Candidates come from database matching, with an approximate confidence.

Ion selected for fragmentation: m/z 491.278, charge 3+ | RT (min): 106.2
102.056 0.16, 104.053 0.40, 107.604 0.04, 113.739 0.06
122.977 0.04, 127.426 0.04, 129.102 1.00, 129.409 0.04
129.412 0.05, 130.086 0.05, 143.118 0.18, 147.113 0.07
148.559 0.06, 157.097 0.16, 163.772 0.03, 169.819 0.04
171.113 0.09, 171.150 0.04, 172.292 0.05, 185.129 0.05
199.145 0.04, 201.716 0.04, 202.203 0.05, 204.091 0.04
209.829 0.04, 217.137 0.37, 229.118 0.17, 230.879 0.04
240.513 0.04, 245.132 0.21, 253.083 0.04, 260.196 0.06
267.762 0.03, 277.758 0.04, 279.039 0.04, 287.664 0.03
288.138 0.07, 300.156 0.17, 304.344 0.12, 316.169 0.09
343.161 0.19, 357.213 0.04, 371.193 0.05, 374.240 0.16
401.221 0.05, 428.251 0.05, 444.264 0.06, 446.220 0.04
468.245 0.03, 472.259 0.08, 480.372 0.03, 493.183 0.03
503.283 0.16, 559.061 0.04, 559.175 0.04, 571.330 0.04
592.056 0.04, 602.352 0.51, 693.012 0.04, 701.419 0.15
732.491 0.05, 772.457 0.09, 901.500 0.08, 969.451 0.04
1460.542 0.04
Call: GVMLAVEAVVENLK (0.99)
Mods: none; Chemical formula: C65H114N16O20S; Calculated monoisotopic mass: 1470.8116 Da; Backbone bonds with an ion: 12 of 13
Annotation:
imm. E 102.056
imm. M 104.053
a2 129.102
y1-17 130.086
AV-28 internal 143.118
y1 147.113
b2 157.097
AV internal 171.113
VV-28 internal 171.150
LA internal 185.129
VV internal 199.145
ML-28 internal 217.137
VE internal 229.118
ML internal 245.132
y2 260.196
b3 288.138
AVE internal 300.156
MLA internal 316.169
VEN internal 343.161
y3-17 357.213
AVEA internal 371.193
y3 374.240
b4 401.221
a5 444.264
b5 472.259
y4 503.283
b6 571.330
y5 602.352
y6 701.419
y7 772.457
y8 901.500

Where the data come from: Proteolytic enzyme: trypsin. Instrument: Q Exactive.